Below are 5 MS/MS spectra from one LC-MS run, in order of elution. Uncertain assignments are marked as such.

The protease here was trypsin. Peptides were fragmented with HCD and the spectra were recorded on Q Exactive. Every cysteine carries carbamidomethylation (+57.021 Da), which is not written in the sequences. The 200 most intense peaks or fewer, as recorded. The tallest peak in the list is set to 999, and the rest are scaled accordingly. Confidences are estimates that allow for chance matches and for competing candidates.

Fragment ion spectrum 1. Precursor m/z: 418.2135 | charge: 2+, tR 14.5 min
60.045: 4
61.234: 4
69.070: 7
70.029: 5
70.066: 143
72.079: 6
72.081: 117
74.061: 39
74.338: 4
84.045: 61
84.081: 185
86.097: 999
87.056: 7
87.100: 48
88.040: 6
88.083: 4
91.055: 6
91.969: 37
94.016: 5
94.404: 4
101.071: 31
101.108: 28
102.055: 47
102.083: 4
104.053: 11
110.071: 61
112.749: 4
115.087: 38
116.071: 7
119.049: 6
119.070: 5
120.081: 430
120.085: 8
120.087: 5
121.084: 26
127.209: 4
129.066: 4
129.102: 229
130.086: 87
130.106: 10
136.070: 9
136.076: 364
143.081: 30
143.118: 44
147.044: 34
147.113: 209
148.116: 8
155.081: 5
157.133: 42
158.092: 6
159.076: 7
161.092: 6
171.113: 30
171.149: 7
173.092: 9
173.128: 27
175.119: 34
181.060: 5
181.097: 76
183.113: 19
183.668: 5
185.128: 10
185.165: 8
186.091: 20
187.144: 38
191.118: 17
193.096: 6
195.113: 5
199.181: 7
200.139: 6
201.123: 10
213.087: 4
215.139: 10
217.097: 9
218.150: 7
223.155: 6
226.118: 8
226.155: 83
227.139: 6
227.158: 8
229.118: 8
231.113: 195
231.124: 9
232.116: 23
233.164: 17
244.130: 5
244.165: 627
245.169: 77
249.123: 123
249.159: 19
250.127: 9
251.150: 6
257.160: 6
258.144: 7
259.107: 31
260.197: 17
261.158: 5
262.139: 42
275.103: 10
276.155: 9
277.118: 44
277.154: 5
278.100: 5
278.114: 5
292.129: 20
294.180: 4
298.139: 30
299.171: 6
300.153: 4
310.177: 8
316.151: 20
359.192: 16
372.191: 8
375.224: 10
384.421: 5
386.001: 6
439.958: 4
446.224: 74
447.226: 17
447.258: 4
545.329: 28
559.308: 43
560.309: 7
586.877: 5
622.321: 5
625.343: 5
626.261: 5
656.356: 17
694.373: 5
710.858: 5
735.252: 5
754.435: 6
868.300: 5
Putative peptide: EFLSDPK
Estimated confidence: strong, 90%
Annotation: 60.045: imm. S; 70.066: imm. P; 84.045: imm. E-H2O; 84.081: imm. K-NH3; 86.097: imm. L/I; 87.100: imm. L/I iso1; 88.040: imm. D; 101.108: imm. K; 102.055: a1; 120.081: imm. F; 121.084: imm. F iso1; 129.102: y1-H2O; 130.086: y1-NH3; 130.106: y1-H2O iso1; 147.113: y1; 148.116: y1 iso1; 173.128: internal LS-CO; 183.113: internal LS-H2O; 201.123: internal LS; 213.087: internal DP; 226.155: y2-H2O; 227.139: y2-NH3; 227.158: y2-H2O iso1; 233.164: internal FL-CO; 244.165: y2; 245.169: y2 iso1; 249.123: a2; 250.127: a2 iso1; 259.107: b2-H2O; 261.158: internal FL; 277.118: b2; 298.139: internal LSD-H2O; 316.151: internal LSD; 359.192: y3; 372.191: b3-H2O; 446.224: y4; 447.226: y4 iso1; 559.308: y5; 560.309: y5 iso1

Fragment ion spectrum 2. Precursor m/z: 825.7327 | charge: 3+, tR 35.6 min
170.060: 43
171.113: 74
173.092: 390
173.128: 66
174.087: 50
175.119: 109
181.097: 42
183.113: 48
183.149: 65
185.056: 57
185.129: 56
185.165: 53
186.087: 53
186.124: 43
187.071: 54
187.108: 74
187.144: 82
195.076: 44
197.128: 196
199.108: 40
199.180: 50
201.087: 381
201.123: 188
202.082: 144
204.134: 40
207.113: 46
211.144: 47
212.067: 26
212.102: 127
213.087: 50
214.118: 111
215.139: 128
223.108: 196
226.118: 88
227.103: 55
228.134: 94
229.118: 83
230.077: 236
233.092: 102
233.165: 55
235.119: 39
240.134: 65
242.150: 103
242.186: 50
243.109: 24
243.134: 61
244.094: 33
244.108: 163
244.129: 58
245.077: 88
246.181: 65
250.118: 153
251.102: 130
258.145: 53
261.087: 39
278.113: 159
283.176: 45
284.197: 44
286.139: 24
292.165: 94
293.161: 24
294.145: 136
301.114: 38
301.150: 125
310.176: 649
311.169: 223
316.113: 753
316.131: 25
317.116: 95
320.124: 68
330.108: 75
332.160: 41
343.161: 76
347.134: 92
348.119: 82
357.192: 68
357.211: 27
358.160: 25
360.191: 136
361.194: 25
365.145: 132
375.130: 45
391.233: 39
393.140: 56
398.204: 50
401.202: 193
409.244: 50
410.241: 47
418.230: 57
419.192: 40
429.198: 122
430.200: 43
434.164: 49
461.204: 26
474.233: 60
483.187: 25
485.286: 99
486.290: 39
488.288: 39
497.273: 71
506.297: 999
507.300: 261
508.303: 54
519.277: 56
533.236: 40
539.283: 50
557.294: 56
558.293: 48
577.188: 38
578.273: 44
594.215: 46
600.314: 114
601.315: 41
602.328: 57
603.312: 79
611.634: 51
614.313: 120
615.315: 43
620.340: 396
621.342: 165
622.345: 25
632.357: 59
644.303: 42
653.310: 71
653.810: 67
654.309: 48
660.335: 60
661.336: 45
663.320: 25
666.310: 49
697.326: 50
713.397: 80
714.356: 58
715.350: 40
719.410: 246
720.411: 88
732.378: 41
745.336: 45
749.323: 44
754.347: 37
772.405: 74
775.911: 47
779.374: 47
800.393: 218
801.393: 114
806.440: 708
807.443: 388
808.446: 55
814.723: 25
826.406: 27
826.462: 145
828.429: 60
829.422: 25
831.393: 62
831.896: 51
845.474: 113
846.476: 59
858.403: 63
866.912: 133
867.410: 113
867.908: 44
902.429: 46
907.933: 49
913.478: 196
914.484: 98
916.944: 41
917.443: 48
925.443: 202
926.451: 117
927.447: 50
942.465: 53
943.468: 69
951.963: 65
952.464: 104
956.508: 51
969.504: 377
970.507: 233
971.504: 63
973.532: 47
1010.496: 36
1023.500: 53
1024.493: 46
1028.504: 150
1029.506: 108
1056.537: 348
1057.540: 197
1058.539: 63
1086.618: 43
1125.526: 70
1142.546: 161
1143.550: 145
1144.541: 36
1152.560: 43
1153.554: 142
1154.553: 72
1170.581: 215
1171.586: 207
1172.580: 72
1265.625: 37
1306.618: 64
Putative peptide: no peptide assigned

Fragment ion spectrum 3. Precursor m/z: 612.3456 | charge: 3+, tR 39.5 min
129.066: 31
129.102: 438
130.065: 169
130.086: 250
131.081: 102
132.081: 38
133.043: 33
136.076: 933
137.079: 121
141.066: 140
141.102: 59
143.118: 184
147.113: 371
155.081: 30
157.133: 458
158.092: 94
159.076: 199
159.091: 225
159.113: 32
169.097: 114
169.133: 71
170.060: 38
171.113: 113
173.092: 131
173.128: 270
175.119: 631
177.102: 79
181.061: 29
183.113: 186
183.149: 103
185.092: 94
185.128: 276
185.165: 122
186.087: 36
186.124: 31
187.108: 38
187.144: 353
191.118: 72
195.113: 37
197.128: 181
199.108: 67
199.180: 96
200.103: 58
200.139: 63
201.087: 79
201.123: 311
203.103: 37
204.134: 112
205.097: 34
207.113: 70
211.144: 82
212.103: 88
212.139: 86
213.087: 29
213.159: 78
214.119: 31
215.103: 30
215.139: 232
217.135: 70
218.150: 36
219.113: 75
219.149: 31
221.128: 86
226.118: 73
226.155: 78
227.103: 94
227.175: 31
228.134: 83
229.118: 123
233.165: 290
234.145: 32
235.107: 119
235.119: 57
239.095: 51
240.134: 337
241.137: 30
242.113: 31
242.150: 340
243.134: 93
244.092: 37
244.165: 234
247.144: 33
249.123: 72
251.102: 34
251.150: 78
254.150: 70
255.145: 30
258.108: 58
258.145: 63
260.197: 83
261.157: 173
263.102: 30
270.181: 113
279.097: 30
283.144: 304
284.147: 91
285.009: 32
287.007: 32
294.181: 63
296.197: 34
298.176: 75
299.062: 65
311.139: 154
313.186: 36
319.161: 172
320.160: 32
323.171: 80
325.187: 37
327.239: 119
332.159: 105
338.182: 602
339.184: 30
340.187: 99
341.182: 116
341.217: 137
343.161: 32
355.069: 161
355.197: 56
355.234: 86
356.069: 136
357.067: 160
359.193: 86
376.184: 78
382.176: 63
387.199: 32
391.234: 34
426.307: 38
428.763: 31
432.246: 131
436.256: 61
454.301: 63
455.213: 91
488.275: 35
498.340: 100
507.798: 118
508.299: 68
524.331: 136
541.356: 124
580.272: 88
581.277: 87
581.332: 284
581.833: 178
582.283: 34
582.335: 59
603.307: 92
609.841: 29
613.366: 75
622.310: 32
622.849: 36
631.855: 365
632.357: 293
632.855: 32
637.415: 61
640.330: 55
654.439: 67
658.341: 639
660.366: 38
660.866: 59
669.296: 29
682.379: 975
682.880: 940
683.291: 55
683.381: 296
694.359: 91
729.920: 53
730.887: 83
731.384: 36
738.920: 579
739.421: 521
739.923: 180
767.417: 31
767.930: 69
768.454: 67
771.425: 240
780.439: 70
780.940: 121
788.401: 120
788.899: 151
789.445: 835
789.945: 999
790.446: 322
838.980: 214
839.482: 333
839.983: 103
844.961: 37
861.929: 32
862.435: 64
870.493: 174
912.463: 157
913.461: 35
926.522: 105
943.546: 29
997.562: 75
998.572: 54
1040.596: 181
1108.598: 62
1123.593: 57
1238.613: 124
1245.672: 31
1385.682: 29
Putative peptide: GTVTLTTFASAMLPIRR
Estimated confidence: very strong, 99%
Annotation: 131.081: a2; 141.066: b2-H2O; 158.092: y1-NH3; 159.076: b2; 175.119: y1; 240.134: b3-H2O; 241.137: b3-H2O iso1; 258.145: b3; 320.160: internal TFA; 341.182: b4-H2O; 359.193: b4; 428.763: y7 2+; 507.798: y9 2+; 508.299: y9 2+ iso1; 524.331: y4-NH3; 541.356: y4; 581.332: y10 2+; 581.833: y10 2+ iso1; 582.335: y10 2+ iso2; 622.849: y11-H2O 2+; 631.855: y11 2+; 632.357: y11 2+ iso1; 632.855: y11 2+ iso2; 637.415: y5-NH3; 654.439: y5; 682.379: y12 2+; 682.880: y12 2+ iso1; 683.381: y12 2+ iso2; 729.920: y13-H2O 2+; 738.920: y13 2+; 739.421: y13 2+ iso1; 739.923: y13 2+ iso2; 768.454: y6-NH3; 780.439: y14-H2O 2+; 780.940: y14-H2O 2+ iso1; 789.445: y14 2+; 789.945: y14 2+ iso1; 790.446: y14 2+ iso2; 838.980: y15 2+; 839.482: y15 2+ iso1; 839.983: y15 2+ iso2; 926.522: y8-NH3; 943.546: y8; 997.562: y9-NH3; 998.572: y9-NH3 iso1; 1245.672: y11-NH3

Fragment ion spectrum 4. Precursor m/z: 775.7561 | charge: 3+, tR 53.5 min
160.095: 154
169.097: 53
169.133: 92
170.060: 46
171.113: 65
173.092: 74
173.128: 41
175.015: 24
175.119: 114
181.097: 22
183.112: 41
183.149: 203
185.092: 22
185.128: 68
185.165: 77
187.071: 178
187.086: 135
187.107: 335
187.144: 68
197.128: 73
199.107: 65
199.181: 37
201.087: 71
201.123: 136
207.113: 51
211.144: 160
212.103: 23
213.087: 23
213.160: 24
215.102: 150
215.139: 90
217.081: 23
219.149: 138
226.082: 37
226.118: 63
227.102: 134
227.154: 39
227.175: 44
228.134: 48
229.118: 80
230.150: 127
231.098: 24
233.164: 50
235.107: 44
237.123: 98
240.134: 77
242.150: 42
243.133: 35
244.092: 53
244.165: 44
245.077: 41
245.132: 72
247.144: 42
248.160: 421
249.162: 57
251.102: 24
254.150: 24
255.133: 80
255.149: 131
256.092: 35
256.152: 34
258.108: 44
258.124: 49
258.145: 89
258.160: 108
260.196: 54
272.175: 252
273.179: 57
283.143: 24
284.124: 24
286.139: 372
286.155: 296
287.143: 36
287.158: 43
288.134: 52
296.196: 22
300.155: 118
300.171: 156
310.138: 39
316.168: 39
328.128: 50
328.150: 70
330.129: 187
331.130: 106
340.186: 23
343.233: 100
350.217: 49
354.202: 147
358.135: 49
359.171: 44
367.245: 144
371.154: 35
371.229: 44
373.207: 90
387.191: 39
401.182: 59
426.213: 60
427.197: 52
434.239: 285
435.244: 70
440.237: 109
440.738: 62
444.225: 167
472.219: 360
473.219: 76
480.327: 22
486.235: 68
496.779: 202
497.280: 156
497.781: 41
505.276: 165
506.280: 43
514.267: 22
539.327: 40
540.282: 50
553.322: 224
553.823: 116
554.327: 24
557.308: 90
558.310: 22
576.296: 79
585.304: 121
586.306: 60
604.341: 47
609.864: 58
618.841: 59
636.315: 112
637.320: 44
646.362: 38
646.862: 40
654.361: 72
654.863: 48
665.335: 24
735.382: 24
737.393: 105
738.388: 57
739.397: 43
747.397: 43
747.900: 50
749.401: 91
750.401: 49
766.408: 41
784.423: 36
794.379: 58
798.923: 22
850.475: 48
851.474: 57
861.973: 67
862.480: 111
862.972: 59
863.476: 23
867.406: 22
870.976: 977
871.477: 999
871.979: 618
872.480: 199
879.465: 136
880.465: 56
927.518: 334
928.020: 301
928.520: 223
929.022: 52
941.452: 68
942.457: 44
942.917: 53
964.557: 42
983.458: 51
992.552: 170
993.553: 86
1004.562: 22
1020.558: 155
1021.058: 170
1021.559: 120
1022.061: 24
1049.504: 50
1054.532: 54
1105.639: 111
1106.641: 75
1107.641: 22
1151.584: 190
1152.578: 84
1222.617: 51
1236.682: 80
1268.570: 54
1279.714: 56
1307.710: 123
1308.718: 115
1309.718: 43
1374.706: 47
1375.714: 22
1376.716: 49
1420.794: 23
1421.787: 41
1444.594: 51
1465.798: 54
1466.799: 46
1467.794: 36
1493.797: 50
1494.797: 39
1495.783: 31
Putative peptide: no peptide assigned

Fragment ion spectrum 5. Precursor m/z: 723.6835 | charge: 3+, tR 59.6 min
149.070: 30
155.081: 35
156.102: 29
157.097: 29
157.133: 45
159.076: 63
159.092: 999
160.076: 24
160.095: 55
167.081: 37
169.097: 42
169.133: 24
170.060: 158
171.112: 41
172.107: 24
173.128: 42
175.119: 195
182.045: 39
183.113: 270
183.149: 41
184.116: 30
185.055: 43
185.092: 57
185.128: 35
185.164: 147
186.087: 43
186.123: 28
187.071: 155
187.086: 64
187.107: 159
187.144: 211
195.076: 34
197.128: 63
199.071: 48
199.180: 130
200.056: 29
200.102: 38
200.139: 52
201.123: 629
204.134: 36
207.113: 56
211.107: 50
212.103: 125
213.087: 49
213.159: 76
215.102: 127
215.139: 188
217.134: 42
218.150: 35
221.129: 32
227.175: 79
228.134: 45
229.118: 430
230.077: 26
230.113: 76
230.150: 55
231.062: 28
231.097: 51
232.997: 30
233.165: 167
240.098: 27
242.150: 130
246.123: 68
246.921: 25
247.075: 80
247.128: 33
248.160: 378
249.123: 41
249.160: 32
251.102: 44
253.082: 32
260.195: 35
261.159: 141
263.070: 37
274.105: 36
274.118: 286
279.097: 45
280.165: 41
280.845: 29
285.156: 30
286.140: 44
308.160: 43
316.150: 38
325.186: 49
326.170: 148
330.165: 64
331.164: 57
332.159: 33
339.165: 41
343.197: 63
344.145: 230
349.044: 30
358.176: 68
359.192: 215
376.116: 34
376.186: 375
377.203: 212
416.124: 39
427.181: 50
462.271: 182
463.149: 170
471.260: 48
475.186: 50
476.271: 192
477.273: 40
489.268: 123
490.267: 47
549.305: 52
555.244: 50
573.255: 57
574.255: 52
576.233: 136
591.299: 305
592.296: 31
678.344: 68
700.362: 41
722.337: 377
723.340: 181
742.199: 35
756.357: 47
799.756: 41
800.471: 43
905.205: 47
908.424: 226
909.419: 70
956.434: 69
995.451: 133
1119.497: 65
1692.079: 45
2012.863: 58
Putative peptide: EVFIQTLDDLSWMDVETK
Estimated confidence: very strong, 98%
Annotation: 159.092: imm. W; 160.095: imm. W iso1; 187.107: internal DV-CO; 187.144: internal TL-CO; 197.128: internal TL-H2O; 201.123: a2; 211.107: b2-H2O; 212.103: internal QT-H2O; 213.087: internal ET-H2O; 215.102: internal DV; 215.139: internal TL; 229.118: b2; 230.113: internal QT; 230.150: y2-H2O; 231.062: internal DD; 231.097: internal ET; 233.165: internal FI-CO; 242.150: internal IQ; 246.123: internal SW-CO; 247.075: internal MD; 248.160: y2; 261.159: internal FI; 274.118: internal SW; 316.150: internal DLS; 325.186: internal IQT-H2O; 330.165: internal TLD; 343.197: internal IQT; 344.145: internal LDD; 358.176: b3-H2O; 359.192: y3-H2O; 376.186: b3; 377.203: y3; 471.260: b4-H2O; 475.186: internal MDVE; 476.271: y4; 477.273: y4 iso1; 489.268: b4; 490.267: internal FIQT; 591.299: y5; 700.362: b6-H2O; 908.424: y7; 909.419: y7 iso1; 995.451: y8